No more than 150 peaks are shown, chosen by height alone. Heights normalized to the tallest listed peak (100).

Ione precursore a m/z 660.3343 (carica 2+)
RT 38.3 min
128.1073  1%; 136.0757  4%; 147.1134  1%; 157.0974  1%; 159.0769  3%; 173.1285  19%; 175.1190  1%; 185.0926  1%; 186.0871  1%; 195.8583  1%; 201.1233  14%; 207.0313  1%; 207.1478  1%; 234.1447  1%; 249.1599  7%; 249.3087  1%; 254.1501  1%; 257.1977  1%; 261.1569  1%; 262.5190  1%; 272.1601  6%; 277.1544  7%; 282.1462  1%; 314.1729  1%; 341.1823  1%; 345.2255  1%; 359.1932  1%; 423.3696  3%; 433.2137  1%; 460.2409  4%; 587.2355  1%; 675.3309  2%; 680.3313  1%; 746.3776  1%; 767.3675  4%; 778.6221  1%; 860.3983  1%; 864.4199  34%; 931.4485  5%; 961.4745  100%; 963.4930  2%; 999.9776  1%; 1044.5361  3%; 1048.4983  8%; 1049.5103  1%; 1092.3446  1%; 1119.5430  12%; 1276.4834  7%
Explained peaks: 175.1190 is y1; 680.3313 is y5; 767.3675 is y6; 864.4199 is y7; 961.4745 is y8; 1048.4983 is y9; 1119.5430 is y10; 201.1233 is b2; 272.1601 is b3; 359.1932 is b4; 254.1501 is b3-H2O; 341.1823 is b4-H2O; 173.1285 is a2; 157.0974 is internal SP-CO; 159.0769 is internal AS; 185.0926 is internal SP; 282.1462 is internal SPP; 136.0757 is immonium Y; 1049.5103 is y9 M+1
Sequences that fit:
1. SIASPPSYENVR, confident
Molecular formula: C57H90N16O20 | Precursor mass error: +1.8 ppm | Bond coverage: 7 of 11 | Protein match: Rho-related GTP-binding protein RhoG (RHOG, P84095) | Species: Homo sapiens | Precursor neutral mass: 1318.654 Da

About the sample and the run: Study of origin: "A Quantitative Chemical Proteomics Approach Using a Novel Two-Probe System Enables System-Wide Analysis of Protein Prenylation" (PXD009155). Species listed for the study: Homo sapiens and Mus musculus. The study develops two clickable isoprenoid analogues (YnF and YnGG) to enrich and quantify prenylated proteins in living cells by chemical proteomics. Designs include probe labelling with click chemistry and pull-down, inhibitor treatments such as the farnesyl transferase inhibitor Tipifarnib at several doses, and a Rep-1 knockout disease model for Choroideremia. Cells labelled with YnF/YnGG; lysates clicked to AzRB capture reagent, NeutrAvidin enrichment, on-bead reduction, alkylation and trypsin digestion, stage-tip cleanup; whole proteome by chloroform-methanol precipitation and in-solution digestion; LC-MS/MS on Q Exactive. Digestion was done with trypsin. These spectra were measured on Q Exactive.